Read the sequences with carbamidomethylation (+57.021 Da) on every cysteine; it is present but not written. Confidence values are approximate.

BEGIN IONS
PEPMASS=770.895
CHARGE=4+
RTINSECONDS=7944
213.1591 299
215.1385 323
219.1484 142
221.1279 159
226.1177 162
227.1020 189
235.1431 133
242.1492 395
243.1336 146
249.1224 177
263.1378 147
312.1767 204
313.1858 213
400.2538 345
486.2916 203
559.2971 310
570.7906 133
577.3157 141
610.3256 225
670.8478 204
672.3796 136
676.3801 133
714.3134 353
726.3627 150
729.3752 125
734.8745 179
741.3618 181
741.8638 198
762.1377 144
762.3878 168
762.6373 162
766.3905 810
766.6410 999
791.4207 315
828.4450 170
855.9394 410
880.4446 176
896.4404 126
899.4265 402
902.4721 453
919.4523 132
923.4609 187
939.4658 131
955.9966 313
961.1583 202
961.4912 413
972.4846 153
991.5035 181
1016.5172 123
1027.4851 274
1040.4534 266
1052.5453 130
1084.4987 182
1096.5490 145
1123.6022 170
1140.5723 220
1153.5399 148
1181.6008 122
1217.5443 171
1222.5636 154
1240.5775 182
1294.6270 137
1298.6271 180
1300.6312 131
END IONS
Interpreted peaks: 312.1767: y2, 714.3134: y6, 899.4265: y8, 1027.4851: y9, 1140.5723: y10, 570.7906: y10^2, 670.8478: y12^2, 734.8745: y13^2, 791.4207: y14^2, 855.9394: y15^2, 955.9966: y17^2, 880.4446: y23^3, 923.4609: y24^3, 961.1583: y25^3, 313.1858: b3, 726.3627: y13-NH3^2, 1040.4534: b9-NH3, 1153.5399: b10-NH3, 1240.5775: b11-NH3, 741.3618: b13-H2O^2, 766.3905: precursor-H2O^4, 766.6410: precursor-NH3^4, 215.1385: LE-CO internal, 242.1492: LQ internal, 243.1336: LE internal, 741.8638: b13-H2O^2 13C, 961.4912: y25^3 13C
Best hit: QALESERNELSIELQSLLQGKGESEHR, probability 99%
Molecular formula: C128H214N40O48; Backbone bonds with an ion: 13 of 26; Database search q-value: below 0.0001; Neutral mass: 3079.551 Da; Stretches of unproven order: Q1-A2, S5-L10, S11-I12, S16-L17, G20-K21, G22-E25, H26-R27

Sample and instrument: Biological source: Sparus aurata. The sample: material: skin mucus; treatment: hypoxia. Protein digestion was performed with trypsin. Data were collected on Q Exactive.